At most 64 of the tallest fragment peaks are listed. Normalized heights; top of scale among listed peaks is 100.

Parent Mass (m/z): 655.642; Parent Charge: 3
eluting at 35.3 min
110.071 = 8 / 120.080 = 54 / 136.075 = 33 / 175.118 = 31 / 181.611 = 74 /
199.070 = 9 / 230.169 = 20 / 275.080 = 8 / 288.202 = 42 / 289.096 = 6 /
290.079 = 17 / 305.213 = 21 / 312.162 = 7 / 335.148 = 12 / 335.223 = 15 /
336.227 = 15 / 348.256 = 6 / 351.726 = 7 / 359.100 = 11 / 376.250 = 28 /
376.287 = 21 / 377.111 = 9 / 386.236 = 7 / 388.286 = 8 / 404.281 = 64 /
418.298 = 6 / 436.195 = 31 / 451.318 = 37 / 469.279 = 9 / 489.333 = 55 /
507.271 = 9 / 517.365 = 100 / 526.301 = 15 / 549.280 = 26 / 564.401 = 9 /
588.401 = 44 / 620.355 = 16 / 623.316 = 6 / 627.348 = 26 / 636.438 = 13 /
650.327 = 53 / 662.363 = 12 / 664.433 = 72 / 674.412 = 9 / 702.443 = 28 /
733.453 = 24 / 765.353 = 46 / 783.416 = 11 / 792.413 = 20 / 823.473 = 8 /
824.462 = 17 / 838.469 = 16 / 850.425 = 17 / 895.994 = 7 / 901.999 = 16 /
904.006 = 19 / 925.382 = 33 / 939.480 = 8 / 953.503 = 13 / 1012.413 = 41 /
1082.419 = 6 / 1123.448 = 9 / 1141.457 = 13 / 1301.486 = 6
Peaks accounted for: 175.118 = y1 +R, 335.148 = y2 +C[+57.0215], 436.195 = y3 +T, 549.280 = y4 +L, 650.327 = y5 +T, 765.353 = y6 +D, 925.382 = y7 +C[+57.0215], 1012.413 = y8 +S, 1141.457 = y9 +E, 1301.486 = y10 +C[+57.0215], 404.281 = b1 +[+304.2071]-V, 517.365 = b2 +L, 664.433 = b3 +F, 824.462 = b4 +C[+57.0215], 953.503 = b5 +E, 1123.448 = y9-H2O, 376.287 = a1, 636.438 = a3, 290.079 = int C[+57.0215]E, 359.100 = int C[+57.0215]ES-H2O, 377.111 = int C[+57.0215]ES, 120.080 = immonium F, 305.213 = tag ion
Possible peptides: {"[+304.2071]-VLFC[+57.0215]ESC[+57.0215]DTLTC[+57.0215]R": 0.99}
Share of listed intensity explained: 50%
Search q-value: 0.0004
Source protein: Transcription intermediary factor 1-beta (TRIM28, Q13263)
Residues: 218-230
Taxon: Homo sapiens
Cleavage: one end was not made by the enzyme
Residues whose order the peaks leave open: none

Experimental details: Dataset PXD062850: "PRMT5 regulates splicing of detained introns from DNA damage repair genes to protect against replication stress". The sample material stems from Homo sapiens. Protein cleavage by trypsin. Note that the data were acquired on Orbitrap Eclipse with HCD fragmentation.